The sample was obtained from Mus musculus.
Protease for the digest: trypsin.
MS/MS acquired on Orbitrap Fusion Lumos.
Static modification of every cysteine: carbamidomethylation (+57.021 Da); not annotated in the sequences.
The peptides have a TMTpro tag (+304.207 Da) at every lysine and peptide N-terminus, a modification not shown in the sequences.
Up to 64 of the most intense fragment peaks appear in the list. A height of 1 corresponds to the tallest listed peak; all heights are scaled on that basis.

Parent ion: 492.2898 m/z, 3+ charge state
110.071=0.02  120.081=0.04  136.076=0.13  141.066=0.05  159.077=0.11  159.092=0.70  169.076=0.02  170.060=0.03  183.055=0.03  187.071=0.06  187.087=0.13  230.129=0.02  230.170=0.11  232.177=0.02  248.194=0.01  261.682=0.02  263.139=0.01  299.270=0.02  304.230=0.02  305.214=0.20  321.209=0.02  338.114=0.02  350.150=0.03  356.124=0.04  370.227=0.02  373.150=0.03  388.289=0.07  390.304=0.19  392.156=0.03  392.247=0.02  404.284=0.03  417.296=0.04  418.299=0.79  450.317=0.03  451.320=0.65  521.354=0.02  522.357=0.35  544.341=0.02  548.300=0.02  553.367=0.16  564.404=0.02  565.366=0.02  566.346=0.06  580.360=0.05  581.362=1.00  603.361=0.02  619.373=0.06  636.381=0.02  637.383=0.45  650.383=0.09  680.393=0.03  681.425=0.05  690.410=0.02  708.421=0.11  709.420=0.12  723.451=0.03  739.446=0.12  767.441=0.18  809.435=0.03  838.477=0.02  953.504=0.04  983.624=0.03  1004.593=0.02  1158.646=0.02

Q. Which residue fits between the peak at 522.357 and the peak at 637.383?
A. The difference is 115.026, which corresponds to aspartate (D), residue mass 115.027.

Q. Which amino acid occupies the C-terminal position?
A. Lysine, symbol K.

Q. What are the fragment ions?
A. 451.320 = y1, 522.357 = y2, 261.682 = y2^2, 637.383 = y3, 708.421 = y4, 418.299 = b1, 581.362 = b2, 767.441 = b3, 838.477 = b4, 953.504 = b5, 619.373 = y3-H2O, 690.410 = y4-H2O, 390.304 = a1, 553.367 = a2, 739.446 = a3, 159.077 = int. AD-CO, 187.071 = int. AD, 350.150 = int. YW, 373.150 = int. WAD, 136.076 = Y immonium, 159.092 = W immonium, 305.214 = intact tag

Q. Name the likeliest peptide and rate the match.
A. LYWADAK
Match probability: 0.99
Competing matches: none found

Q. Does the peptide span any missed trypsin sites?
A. No.

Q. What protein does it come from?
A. Low-density lipoprotein receptor-related protein 5 (Lrp5, Q91VN0), residues 208 to 214 (shared; other genes: 2).

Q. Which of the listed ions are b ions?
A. b1, b2, b3, b4 and b5.

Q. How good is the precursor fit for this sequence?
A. Referenced to the computed m/z of 492.2898, the error is -0.1 ppm.